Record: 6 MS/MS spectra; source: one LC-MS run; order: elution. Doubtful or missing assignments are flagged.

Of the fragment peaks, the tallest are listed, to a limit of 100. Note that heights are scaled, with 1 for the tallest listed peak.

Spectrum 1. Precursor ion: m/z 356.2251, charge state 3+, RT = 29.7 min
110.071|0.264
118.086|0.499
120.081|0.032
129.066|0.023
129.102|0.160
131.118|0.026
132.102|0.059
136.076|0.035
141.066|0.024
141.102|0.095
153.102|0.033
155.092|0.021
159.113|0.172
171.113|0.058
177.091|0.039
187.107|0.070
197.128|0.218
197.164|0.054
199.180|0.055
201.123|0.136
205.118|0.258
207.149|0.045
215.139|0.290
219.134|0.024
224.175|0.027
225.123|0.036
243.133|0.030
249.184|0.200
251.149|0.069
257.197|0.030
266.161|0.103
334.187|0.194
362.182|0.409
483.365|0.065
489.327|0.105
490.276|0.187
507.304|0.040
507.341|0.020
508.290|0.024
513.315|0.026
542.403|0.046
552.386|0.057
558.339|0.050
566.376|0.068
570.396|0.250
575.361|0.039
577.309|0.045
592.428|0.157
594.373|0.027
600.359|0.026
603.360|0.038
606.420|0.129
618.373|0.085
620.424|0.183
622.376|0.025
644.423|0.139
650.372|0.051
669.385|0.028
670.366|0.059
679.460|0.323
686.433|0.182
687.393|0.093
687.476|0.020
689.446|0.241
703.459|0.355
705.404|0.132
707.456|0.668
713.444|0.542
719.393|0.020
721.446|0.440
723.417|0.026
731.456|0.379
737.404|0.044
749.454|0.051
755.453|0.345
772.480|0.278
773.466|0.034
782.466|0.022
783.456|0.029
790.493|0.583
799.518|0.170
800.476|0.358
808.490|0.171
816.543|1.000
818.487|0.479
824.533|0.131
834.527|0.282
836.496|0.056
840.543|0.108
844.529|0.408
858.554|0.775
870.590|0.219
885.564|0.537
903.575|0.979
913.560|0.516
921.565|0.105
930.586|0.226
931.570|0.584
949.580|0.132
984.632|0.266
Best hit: ELHKKLLSV
Confidence in the match: high, 99%
PTMs: none | Calculated monoisotopic mass: 1065.6546 Da | Bond coverage: 5 of 8 | Protein match: Enhancer of mRNA-decapping protein 3 (EDC3, Q96F86) | Organism: Homo sapiens | Measured neutral mass: 1065.653 Da
Annotated peaks: 110.071 is Imm-H | 118.086 is y1 | 187.107 is y2-H2O | 205.118 is y2 | 215.139 is a2 | 225.123 is b2-H2O | 243.133 is b2 | 362.182 is b3-H2O | 483.365 is int KKLL | 490.276 is b4-H2O | 507.341 is int LHKK | 508.290 is b4 | 618.373 is b5-H2O | 687.476 is y6 | 731.456 is b6-H2O | 824.533 is y7 | 931.570 is b8-H2O | 949.580 is b8

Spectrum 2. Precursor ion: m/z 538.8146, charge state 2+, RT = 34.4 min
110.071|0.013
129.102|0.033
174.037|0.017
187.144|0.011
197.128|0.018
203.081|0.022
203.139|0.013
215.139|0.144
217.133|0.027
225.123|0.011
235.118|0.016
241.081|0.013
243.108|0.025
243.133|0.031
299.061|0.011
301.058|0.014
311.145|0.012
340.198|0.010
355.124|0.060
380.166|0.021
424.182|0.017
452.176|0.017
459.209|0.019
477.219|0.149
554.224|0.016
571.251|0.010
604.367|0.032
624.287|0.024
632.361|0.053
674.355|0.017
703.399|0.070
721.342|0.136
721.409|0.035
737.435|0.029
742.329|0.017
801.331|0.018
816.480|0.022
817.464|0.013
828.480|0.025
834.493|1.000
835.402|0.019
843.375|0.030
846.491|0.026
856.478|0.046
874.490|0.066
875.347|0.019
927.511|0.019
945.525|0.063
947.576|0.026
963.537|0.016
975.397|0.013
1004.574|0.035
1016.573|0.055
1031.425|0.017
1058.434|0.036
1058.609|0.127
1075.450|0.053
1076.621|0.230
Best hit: EIPQRLHAL
Confidence in the match: high, 99%
PTMs: none | Calculated monoisotopic mass: 1075.6138 Da | Bond coverage: 5 of 8 | Protein match: SWI/SNF-related matrix-associated actin-dependent regulator of chromatin subfamily D member 1 (SMARCD1, Q96GM5) | Organism: Homo sapiens | Measured neutral mass: 1075.615 Da
Annotated peaks: 110.071 is Imm-H | 203.139 is y2 | 215.139 is a2 | 225.123 is b2-H2O | 243.133 is b2 | 340.198 is y3 | 632.361 is int PQRLH | 703.399 is int PQRLHA | 737.435 is b6 | 817.464 is y7-NH3 | 834.493 is y7 | 846.491 is a7 | 856.478 is b7-H2O | 874.490 is b7 | 927.511 is b8-H2O | 945.525 is b8 | 947.576 is y8 | 1076.621 is prec

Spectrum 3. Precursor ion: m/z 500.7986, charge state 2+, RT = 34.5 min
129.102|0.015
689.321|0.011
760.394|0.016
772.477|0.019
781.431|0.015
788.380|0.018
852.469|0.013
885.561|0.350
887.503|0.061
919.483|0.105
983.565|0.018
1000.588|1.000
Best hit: DTRVRVAAL
Confidence in the match: low, 60%
Measured neutral mass: 999.583 Da
Annotated peaks: 781.431 is b7-NH3 | 852.469 is b8-NH3 | 885.561 is y8 | 1000.588 is prec

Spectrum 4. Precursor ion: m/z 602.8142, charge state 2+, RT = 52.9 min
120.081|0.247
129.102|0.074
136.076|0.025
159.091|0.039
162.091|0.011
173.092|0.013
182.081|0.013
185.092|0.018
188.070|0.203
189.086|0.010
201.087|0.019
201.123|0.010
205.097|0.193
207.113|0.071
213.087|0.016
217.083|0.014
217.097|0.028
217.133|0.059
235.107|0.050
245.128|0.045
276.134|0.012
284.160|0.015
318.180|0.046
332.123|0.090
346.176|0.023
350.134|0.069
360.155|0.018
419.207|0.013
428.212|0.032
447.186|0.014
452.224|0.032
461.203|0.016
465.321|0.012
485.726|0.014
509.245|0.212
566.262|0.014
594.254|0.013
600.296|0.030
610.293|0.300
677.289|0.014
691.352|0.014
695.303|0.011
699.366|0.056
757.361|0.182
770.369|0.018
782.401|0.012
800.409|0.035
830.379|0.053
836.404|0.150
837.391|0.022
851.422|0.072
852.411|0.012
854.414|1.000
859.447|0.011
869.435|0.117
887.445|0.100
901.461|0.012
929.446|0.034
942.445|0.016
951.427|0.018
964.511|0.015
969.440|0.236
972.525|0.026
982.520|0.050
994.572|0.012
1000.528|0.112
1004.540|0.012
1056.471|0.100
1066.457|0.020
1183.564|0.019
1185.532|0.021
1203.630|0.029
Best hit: AEEKAAVTSLW
Confidence in the match: high, 99%
PTMs: none | Calculated monoisotopic mass: 1203.6136 Da | Bond coverage: 6 of 10 | Protein match: Hemoglobin subunit epsilon (HBE1, P02100) | Organism: Homo sapiens | Measured neutral mass: 1203.614 Da
Annotated peaks: 159.091 is Imm-W | 173.092 is a2 | 201.087 is b2 | 205.097 is y1 | 318.180 is y2 | 600.296 is b6 | 699.366 is b7 | 782.401 is b8-H2O | 800.409 is b8 | 859.447 is a9 | 869.435 is b9-H2O | 887.445 is b9 | 982.520 is b10-H2O | 1000.528 is b10 | 1004.540 is y9

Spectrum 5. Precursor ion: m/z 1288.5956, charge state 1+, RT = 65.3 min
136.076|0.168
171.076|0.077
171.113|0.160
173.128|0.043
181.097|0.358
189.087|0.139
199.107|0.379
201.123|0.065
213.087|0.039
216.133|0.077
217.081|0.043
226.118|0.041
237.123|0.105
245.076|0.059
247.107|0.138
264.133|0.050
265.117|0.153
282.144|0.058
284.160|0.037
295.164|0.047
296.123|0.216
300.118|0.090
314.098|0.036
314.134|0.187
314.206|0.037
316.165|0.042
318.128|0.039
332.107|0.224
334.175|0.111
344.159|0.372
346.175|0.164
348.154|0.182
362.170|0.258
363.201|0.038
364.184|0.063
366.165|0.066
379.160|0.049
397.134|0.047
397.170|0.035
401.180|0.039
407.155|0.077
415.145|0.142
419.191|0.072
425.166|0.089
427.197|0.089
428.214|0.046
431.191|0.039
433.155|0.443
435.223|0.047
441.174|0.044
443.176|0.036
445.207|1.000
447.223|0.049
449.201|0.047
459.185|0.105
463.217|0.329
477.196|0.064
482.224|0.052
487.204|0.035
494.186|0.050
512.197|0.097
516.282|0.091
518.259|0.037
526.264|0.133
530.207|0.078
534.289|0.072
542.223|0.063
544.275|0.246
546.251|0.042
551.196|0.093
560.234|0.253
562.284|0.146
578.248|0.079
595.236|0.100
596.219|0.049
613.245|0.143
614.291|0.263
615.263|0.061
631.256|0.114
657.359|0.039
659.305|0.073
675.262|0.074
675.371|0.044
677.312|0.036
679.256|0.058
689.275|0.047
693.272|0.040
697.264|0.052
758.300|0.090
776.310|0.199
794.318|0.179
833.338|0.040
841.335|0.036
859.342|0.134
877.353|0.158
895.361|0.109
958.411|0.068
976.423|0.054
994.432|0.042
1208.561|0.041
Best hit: TSEDPTYTVLY
Confidence in the match: high, 99%
PTMs: none | Calculated monoisotopic mass: 1287.5871 Da | Bond coverage: 8 of 10 | Protein match: Protein FAM43A (FAM43A, Q8N2R8) | Organism: Homo sapiens | Measured neutral mass: 1287.588 Da
Annotated peaks: 136.076 is Imm-Y | 189.087 is b2 | 295.164 is y2 | 318.128 is b3 | 433.155 is b4 | 512.197 is b5-H2O | 530.207 is b5 | 613.245 is b6-H2O | 631.256 is b6 | 776.310 is b7-H2O | 794.318 is b7 | 877.353 is b8-H2O | 895.361 is b8 | 976.423 is b9-H2O | 994.432 is b9

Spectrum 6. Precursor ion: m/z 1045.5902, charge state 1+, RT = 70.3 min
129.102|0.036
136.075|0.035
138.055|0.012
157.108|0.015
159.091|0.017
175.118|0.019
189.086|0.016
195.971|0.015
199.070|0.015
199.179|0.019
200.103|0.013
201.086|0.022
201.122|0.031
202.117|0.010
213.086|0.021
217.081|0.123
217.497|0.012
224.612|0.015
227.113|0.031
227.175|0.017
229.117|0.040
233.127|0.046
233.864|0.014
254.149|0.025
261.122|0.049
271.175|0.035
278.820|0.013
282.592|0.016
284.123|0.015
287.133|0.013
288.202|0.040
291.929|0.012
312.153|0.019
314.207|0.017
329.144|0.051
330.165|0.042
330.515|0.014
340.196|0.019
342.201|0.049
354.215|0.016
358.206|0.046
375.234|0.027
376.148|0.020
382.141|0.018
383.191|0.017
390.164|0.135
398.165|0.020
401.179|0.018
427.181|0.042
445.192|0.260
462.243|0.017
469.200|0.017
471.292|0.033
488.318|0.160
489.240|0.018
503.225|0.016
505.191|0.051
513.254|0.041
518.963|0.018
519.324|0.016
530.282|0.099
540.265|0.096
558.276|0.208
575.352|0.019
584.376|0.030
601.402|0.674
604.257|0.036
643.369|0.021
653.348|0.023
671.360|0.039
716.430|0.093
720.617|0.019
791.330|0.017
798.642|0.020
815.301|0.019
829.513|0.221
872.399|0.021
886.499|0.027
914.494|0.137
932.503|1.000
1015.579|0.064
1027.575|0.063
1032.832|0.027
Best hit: SELDLISRL
Confidence in the match: high, 99%
PTMs: none | Calculated monoisotopic mass: 1044.5815 Da | Bond coverage: 7 of 8 | Protein match: C-1-tetrahydrofolate synthase, cytoplasmic (MTHFD1, P11586) | Organism: Homo sapiens | Measured neutral mass: 1044.583 Da
Annotated peaks: 189.086 is a2 | 199.179 is int LI-CO | 201.122 is int IS | 217.081 is b2 | 227.175 is int LI | 229.117 is int LD | 288.202 is y2 | 314.207 is int LIS | 330.165 is b3 | 342.201 is int LDL | 375.234 is y3 | 427.181 is b4-H2O | 445.192 is b4 | 471.292 is y4-NH3 | 488.318 is y4 | 530.282 is a5 | 540.265 is b5-H2O | 558.276 is b5 | 584.376 is y5-NH3 | 601.402 is y5 | 643.369 is a6 | 653.348 is b6-H2O | 671.360 is b6 | 716.430 is y6 | 829.513 is y7 | 886.499 is a8 | 914.494 is b8 | 1027.575 is prec-H2O

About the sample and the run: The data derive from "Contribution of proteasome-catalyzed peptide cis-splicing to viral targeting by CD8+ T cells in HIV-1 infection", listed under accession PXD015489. This sample is of Homo sapiens origin. The study asks whether proteasome-catalyzed peptide cis-splicing generates HLA class I-bound HIV-1 epitopes on infected cells. HLA-I peptides were immunoprecipitated from HIV-1-infected and uninfected human cell lines (C8166 T cells and CD4.221 single HLA allele transfectants) and sequenced de novo by LC-MS/MS to find spliced viral peptides. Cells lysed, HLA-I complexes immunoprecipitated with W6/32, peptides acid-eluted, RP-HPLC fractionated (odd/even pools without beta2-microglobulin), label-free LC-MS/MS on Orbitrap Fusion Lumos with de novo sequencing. Sample details: strain: C8166; material: T cell line cells; treatment: uninfected; extract: HLA class I-bound peptides (W6/32 immunoprecipitation). No protease digestion was performed before the peptides were measured. For these measurements the instrument was Orbitrap Fusion Lumos.